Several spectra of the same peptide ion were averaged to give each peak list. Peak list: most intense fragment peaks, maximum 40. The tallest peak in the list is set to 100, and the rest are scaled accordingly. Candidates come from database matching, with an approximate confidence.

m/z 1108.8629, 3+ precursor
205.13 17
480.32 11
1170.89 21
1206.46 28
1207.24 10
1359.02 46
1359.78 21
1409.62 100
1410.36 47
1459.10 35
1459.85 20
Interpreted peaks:
1170.89	y21(2+)
1206.46	y22(2+) +A
1359.02	y25(2+) +MSS
1409.62	y26(2+) +T
1459.10	y27(2+) +V
205.13	b2 +GF
480.32	a5
Best hit: GFGFVTMSSAEEAGAAVEQFNGYTFQGRPLR
Estimated confidence: possible

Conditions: This one is from Zea mays. Precursors were fragmented using HCD. Fragment tolerance: 0.5 m/z.